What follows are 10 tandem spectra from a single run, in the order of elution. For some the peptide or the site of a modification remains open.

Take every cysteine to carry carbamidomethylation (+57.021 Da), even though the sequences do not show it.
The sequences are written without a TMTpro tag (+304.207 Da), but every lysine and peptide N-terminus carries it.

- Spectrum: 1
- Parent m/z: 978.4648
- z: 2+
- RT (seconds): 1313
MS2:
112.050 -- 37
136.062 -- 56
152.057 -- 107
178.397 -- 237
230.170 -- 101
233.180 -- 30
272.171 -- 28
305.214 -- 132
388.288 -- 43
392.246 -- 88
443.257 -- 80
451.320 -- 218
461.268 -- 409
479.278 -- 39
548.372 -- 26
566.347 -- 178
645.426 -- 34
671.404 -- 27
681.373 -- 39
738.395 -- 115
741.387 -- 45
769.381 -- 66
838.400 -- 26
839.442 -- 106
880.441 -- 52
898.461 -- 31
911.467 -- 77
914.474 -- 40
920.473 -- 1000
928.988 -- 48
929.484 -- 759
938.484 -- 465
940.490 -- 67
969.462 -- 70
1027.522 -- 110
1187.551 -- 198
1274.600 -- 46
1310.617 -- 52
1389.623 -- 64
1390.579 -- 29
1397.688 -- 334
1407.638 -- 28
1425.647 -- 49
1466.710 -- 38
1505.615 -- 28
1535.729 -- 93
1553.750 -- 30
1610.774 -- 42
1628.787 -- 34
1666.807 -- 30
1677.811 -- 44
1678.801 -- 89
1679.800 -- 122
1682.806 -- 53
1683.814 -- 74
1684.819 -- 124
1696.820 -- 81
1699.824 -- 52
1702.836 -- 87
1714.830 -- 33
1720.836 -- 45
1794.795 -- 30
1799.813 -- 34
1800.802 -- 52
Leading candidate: SS[Phospho]PICSTTGDDK (prob. 99%)
Neutral mass: 1954.915 Da
Fragment annotation: 305.214 [whole tag], 392.246 [b1], 451.320 [y1], 461.268 [b2-H3PO4], 566.347 [y2], 671.404 [b4-H3PO4], 681.373 [y3], 738.395 [y4], 741.387 [a4], 769.381 [b4], 839.442 [y5], 929.484 [precursor-H3PO4++], 940.490 [y6], 969.462 [precursor-H2O++], 1027.522 [y7], 1187.551 [y8], 1390.579 [b10], 1397.688 [y10], 1407.638 [b11-H3PO4], 1466.710 [y11-H3PO4], 1505.615 [b11]

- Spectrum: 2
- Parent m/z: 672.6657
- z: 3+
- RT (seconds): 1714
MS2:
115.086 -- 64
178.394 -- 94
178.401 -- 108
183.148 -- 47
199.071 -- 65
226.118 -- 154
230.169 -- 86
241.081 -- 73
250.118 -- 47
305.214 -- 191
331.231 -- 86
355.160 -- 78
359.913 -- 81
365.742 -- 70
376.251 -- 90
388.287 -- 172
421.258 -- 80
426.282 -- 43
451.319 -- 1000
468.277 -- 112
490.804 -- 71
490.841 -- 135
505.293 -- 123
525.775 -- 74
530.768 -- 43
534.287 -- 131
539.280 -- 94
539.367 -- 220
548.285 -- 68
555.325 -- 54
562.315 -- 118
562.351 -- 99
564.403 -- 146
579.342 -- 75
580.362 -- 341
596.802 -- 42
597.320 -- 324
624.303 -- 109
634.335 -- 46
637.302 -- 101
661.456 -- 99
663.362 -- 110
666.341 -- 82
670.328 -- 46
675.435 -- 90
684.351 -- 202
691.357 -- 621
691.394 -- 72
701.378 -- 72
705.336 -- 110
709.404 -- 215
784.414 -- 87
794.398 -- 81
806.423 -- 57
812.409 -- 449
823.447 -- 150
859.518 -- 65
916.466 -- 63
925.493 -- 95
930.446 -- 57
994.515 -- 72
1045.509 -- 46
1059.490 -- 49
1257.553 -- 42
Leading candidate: YESQLS[Phospho]TNEEK (prob. 90%) / YESQLST[Phospho]NEEK (prob. 10%)
Positional isomers that this scan does not fully resolve.
Neutral mass: 2014.975 Da
Fragment annotation under the best match: 305.214 [whole tag], 451.319 [y1], 468.277 [b1], 562.351 [y2-H2O], 580.362 [y2], 597.320 [b2], 666.341 [b3-H2O], 684.351 [b3], 691.394 [y3-H2O], 709.404 [y3], 784.414 [a4], 794.398 [b4-H2O], 806.423 [y4-NH3], 812.409 [b4], 823.447 [y4], 925.493 [b5], 994.515 [b6-H3PO4]

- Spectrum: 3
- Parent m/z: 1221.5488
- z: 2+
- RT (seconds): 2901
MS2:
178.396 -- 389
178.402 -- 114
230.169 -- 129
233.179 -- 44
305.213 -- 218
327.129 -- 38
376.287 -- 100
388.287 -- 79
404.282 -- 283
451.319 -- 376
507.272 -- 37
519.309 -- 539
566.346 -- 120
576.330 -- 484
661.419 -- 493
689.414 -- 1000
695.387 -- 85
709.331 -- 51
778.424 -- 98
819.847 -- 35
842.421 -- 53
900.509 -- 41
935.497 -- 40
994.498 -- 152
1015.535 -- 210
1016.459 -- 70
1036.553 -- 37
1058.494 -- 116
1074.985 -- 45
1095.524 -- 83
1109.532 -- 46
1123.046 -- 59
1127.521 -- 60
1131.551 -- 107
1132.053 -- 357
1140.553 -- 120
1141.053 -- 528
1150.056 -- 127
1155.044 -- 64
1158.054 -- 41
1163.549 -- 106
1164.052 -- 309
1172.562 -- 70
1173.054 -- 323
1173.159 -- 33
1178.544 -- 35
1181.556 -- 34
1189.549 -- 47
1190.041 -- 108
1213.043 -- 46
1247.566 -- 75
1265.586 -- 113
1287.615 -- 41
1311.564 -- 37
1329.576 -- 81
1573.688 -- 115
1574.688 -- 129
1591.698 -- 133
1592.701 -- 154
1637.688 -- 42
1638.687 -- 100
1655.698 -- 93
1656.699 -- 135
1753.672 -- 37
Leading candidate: VDGIPNDS[Phospho]SDSEM[Oxidation]EDK (prob. 60%) / VDGIPNDSS[Phospho]DSEM[Oxidation]EDK (prob. 35%)
Positional isomers that this scan does not fully resolve.
Neutral mass: 2441.083 Da
Fragment annotation under the best match: 305.213 [whole tag], 327.129 [internal PND], 376.287 [a1], 404.282 [b1], 451.319 [y1], 519.309 [b2], 566.346 [y2], 576.330 [b3], 661.419 [a4], 689.414 [b4], 695.387 [y3], 778.424 [y4-CH4SO], 842.421 [y4], 900.509 [b6], 994.498 [y6-CH4SO], 1015.535 [b7], 1058.494 [y6], 1109.532 [y7-CH4SO], 1172.562 [precursor-H3PO4++], 1189.549 [precursor-CH4SO++], 1190.041 [precursor-CH4SO++ iso1], 1329.576 [y9-H3PO4], 1655.698 [y12-H3PO4], 1656.699 [y12-H3PO4 iso1], 1753.672 [y12]

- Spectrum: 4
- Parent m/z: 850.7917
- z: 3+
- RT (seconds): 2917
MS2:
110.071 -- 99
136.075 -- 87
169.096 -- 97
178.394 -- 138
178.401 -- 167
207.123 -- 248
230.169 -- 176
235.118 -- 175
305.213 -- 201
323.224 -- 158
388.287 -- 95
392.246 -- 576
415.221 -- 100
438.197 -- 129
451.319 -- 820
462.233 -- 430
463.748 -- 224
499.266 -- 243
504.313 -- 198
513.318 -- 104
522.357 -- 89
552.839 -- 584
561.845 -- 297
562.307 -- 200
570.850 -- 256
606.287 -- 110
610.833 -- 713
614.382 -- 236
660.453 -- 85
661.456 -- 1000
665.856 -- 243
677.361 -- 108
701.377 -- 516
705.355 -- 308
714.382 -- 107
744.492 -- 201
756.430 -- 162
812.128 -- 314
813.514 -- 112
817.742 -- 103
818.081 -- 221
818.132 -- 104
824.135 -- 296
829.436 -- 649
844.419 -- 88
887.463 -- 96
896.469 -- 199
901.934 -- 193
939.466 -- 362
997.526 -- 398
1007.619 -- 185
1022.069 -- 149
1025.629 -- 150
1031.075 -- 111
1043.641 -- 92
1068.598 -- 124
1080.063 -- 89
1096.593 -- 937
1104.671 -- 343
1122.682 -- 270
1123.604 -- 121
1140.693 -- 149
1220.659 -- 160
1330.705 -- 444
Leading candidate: SPPDQPAVPHPPPST[Phospho]PIK (prob. 90%) / SPPDQPAVPHPPPS[Phospho]TPIK (prob. 5%)
Positional isomers that this scan does not fully resolve.
Neutral mass: 2549.353 Da
Fragment annotation under the best match: 110.071 [imm. H], 169.096 [internal PA], 207.123 [internal PH-CO], 235.118 [internal PH], 305.213 [whole tag], 392.246 [b1], 438.197 [internal PPDQ], 451.319 [y1], 513.318 [y7-H3PO4++], 561.845 [y8-H3PO4++], 562.307 [y7++], 606.287 [internal PPDQPA], 610.833 [y8++], 661.456 [y3], 665.856 [b10++], 701.377 [b4], 714.382 [b11++], 744.492 [y4-H3PO4], 818.132 [precursor-H3PO4+++], 829.436 [b5], 896.469 [b15-H3PO4++], 997.526 [b7], 1025.629 [y7-H3PO4], 1031.075 [y17-H3PO4++], 1068.598 [a8], 1080.063 [y17++], 1096.593 [b8], 1122.682 [y8-H3PO4], 1123.604 [y7], 1220.659 [y8], 1330.705 [b10]

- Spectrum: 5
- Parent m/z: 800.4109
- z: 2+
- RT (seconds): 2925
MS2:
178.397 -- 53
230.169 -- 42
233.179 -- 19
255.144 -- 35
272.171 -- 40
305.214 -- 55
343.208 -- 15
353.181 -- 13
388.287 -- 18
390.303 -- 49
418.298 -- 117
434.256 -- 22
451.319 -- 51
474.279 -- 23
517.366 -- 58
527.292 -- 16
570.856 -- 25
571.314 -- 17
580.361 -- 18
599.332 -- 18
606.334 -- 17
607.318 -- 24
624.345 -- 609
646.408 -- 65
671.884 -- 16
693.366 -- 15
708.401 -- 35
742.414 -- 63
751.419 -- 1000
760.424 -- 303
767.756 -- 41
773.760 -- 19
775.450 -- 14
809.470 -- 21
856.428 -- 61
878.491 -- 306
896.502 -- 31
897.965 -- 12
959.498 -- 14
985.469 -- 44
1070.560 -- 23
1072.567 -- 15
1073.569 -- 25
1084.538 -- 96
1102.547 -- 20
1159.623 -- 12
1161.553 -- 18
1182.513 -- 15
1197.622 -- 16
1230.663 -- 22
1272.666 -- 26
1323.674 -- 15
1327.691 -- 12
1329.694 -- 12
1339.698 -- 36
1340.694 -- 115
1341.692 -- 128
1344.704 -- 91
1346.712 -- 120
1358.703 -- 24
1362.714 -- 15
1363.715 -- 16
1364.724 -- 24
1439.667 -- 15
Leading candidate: IVEYS[Phospho]PPSAPR (prob. 99%)
Neutral mass: 1598.807 Da
Fragment annotation: 255.144 [y2-NH3], 272.171 [y2], 305.214 [whole tag], 343.208 [y3], 353.181 [internal PPSA], 390.303 [a1], 418.298 [b1], 517.366 [b2], 527.292 [y5], 606.334 [y6-H2O], 607.318 [y6-NH3], 624.345 [y6], 646.408 [b3], 693.366 [y7-H3PO4], 751.419 [precursor-H3PO4++], 809.470 [b4], 856.428 [y8-H3PO4], 878.491 [b5-H3PO4], 985.469 [y9-H3PO4], 1084.538 [y10-H3PO4], 1159.623 [b8-H3PO4], 1182.513 [y10], 1230.663 [b9-H3PO4]

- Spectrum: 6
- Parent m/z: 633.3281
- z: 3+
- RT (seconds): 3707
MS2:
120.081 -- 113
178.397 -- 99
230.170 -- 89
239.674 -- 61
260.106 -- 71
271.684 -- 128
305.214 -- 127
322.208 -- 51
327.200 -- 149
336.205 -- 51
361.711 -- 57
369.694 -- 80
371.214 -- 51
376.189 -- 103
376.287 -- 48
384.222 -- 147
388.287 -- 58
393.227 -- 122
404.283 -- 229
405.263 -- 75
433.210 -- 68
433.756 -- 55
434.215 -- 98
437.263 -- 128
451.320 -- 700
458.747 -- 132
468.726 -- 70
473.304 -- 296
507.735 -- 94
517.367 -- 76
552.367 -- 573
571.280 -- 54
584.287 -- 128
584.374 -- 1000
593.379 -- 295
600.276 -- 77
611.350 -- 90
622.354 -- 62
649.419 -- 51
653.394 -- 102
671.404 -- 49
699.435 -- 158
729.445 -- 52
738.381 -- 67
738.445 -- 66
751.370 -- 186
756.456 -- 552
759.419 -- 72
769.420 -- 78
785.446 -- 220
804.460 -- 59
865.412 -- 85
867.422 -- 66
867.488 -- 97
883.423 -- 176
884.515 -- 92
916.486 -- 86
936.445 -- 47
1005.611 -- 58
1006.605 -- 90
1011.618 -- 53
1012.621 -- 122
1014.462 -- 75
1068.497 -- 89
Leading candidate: VS[Phospho]PTNMQGFTK (prob. 99%)
Neutral mass: 1896.962 Da
Fragment annotation: 120.081 [imm. F], 260.106 [internal MQ], 305.214 [whole tag], 376.287 [a1], 404.283 [b1], 433.756 [y5-H2O++], 451.320 [y1], 473.304 [b2-H3PO4], 552.367 [y2], 571.280 [b2], 671.404 [b4-H3PO4], 699.435 [y3], 738.445 [y4-H2O], 751.370 [b4-H2O], 756.456 [y4], 785.446 [b5-H3PO4], 865.412 [b5-H2O], 867.488 [y5-NH3], 883.423 [b5], 884.515 [y5], 916.486 [b6-H3PO4], 1014.462 [b6]

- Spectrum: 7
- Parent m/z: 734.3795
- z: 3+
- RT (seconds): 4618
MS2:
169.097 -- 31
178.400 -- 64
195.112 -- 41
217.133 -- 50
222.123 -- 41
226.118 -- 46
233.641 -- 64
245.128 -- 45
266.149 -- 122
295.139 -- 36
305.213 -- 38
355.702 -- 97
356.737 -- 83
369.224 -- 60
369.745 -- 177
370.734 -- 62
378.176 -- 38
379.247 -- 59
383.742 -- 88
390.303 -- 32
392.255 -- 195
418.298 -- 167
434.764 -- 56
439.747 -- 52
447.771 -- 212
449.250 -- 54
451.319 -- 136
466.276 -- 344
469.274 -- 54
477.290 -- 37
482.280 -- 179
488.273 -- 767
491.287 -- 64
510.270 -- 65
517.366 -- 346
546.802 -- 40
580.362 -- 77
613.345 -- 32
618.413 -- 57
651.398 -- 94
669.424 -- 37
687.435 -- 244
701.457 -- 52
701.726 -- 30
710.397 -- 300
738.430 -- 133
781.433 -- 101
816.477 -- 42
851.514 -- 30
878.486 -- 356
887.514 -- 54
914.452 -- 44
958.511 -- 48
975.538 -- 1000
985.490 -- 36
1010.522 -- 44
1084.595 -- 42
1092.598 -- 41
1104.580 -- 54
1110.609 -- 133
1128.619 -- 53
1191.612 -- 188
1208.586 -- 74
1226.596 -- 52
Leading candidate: LVTS[Phospho]PQSEPPAPFPPPR (prob. 99%)
Neutral mass: 2200.117 Da
Fragment annotation: 169.097 [internal PA], 195.112 [internal PP], 217.133 [internal PF-CO], 226.118 [internal PQ], 233.641 [y4++], 245.128 [internal PF], 266.149 [internal PPA], 305.213 [whole tag], 355.702 [y6++], 369.224 [y3], 390.303 [a1], 418.298 [b1], 439.747 [y8++], 449.250 [y4-NH3], 466.276 [y4], 488.273 [y9++], 510.270 [internal PPAPF], 517.366 [b2], 613.345 [y5], 618.413 [b3], 687.435 [b4-H3PO4], 701.726 [precursor-H3PO4+++], 710.397 [y6], 781.433 [y7], 878.486 [y8], 958.511 [y9-NH3], 975.538 [y9], 1010.522 [b6], 1104.580 [y10], 1128.619 [b8-H3PO4], 1191.612 [y11], 1208.586 [b8-H2O], 1226.596 [b8]

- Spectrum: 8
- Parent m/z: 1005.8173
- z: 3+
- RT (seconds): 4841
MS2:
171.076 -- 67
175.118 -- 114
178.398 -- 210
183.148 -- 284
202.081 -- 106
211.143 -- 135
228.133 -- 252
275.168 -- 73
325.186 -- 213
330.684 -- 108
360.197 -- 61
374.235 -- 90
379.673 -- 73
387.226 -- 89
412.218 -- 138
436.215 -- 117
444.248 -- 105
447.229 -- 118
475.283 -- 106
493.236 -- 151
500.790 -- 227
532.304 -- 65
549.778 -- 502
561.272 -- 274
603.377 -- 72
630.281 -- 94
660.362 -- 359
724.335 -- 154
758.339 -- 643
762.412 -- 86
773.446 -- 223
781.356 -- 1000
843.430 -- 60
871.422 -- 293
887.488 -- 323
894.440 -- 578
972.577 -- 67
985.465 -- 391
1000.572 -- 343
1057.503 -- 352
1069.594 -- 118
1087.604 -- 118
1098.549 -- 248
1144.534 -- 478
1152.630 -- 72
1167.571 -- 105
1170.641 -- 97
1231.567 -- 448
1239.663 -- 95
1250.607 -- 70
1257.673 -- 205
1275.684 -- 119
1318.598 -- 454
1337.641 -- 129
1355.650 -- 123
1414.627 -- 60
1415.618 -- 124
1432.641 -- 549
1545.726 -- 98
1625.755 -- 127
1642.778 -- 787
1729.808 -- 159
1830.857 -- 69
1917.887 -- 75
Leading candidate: S[Phospho]TGQLNLSTSPINSSSYLGYNSNAR (prob. 95%)
Neutral mass: 3014.430 Da
Fragment annotation: 175.118 [y1], 183.148 [internal PI-CO], 202.081 [internal NS], 211.143 [internal PI], 228.133 [internal LN], 325.186 [internal PIN], 360.197 [y3], 412.218 [internal SPIN], 447.229 [y4], 475.283 [b2-H3PO4], 532.304 [b3-H3PO4], 561.272 [y5], 630.281 [b3], 660.362 [b4-H3PO4], 724.335 [y6], 758.339 [b4], 773.446 [b5-H3PO4], 781.356 [y7], 843.430 [a5], 871.422 [b5], 887.488 [b6-H3PO4], 894.440 [y8], 985.465 [b6], 1000.572 [b7-H3PO4], 1057.503 [y9], 1087.604 [b8-H3PO4], 1098.549 [b7], 1144.534 [y10], 1167.571 [b8-H2O], 1231.567 [y11], 1275.684 [b10-H3PO4], 1318.598 [y12], 1355.650 [b10-H2O], 1414.627 [y13-H2O], 1415.618 [y13-NH3], 1432.641 [y13], 1545.726 [y14], 1625.755 [y15-NH3], 1642.778 [y15], 1729.808 [y16], 1830.857 [y17], 1917.887 [y18]

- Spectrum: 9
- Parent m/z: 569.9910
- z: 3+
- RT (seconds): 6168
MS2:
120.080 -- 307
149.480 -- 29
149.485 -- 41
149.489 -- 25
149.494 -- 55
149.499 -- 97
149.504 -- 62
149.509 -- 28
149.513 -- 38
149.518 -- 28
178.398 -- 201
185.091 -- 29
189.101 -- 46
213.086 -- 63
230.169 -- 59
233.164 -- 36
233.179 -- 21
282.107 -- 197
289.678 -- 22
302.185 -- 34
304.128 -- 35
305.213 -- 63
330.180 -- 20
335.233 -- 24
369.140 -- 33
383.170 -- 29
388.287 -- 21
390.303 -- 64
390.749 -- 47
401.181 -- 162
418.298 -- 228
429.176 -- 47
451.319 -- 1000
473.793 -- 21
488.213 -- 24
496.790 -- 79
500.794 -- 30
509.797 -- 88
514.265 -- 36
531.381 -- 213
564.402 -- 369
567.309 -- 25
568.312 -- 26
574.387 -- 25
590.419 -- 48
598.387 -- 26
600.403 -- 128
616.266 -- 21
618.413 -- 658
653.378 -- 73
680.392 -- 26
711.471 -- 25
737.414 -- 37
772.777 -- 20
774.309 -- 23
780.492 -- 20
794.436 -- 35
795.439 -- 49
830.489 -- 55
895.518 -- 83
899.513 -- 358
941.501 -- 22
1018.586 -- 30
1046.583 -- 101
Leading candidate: ILSPDS[Phospho]FIK (prob. 99%)
Neutral mass: 1706.951 Da
Fragment annotation: 120.080 [imm. F], 185.091 [internal SP], 213.086 [internal PD], 305.213 [whole tag], 390.303 [a1], 390.749 [y4-H3PO4++], 418.298 [b1], 451.319 [y1], 496.790 [y6-H3PO4++], 531.381 [b2], 564.402 [y2], 590.419 [a3], 600.403 [b3-H2O], 618.413 [b3], 711.471 [y3], 780.492 [y4-H3PO4], 830.489 [b5], 895.518 [y5-H3PO4], 899.513 [b6-H3PO4], 1046.583 [b7-H3PO4]

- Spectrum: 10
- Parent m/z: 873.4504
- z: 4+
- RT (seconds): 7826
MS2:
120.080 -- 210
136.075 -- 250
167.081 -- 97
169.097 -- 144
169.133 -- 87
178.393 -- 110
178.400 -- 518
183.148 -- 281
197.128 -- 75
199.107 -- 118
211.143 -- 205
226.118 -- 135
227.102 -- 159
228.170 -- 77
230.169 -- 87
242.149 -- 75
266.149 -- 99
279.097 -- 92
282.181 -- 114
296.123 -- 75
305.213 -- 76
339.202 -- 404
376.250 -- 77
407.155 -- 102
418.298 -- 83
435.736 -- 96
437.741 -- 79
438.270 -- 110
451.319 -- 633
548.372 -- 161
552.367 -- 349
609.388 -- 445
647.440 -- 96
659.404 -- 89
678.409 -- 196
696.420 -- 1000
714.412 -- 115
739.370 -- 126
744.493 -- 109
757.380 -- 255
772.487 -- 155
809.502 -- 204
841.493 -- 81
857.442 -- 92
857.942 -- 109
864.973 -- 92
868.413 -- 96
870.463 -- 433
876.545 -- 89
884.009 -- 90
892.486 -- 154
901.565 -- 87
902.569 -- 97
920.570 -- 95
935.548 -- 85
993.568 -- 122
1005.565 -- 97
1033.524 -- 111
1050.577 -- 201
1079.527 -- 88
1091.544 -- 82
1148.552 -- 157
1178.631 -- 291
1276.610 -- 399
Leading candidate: S[Phospho]ATLLYDQPLQVFTGSSSSSDLISGTK (prob. 60%) / SAT[Phospho]LLYDQPLQVFTGSSSSSDLISGTK (prob. 30%)
Positional isomers that this scan does not fully resolve.
Neutral mass: 3489.772 Da
Fragment annotation under the best match: 120.080 [imm. F], 136.075 [imm. Y], 183.148 [internal PL-CO], 211.143 [internal PL], 226.118 [internal QP], 242.149 [internal LQ], 279.097 [internal YD], 305.213 [whole tag], 339.202 [internal QPL], 407.155 [internal YDQ], 438.270 [internal PLQV], 451.319 [y1], 552.367 [y2], 609.388 [y3], 659.404 [b4-H3PO4], 678.409 [y4-H2O], 696.420 [y4], 739.370 [b4-H2O], 757.380 [b4], 772.487 [b5-H3PO4], 809.502 [y5], 870.463 [b5], 935.548 [b6-H3PO4], 1033.524 [b6], 1050.577 [b7-H3PO4], 1148.552 [b7], 1178.631 [b8-H3PO4], 1276.610 [b8]

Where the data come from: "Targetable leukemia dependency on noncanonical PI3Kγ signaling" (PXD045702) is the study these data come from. Derived from Homo sapiens. The study examines the dependency of acute leukemia cells on noncanonical PI3Kγ signaling, including PAK1 as a substrate, and the effects of the PI3Kγ inhibitor eganelisib. These runs are two injections of one TMTpro-18plex multiplexed phosphopeptide-enriched sample, so the conditions are mixed within each run. Urea lysis, reduction/alkylation, LysC/trypsin digestion, TMTpro-18plex labelling, Fe-NTA phosphopeptide enrichment (mini-phos), StageTip desalting; nanoLC on Accucore C18 column, Orbitrap Fusion Lumos with FAIMSpro, high-resolution MS2. Conditions of this sample: extract: phosphopeptide enrichment (Fe-NTA). Enzyme: trypsin. The mass spectrometer used was Orbitrap Fusion Lumos, with HCD as the fragmentation method.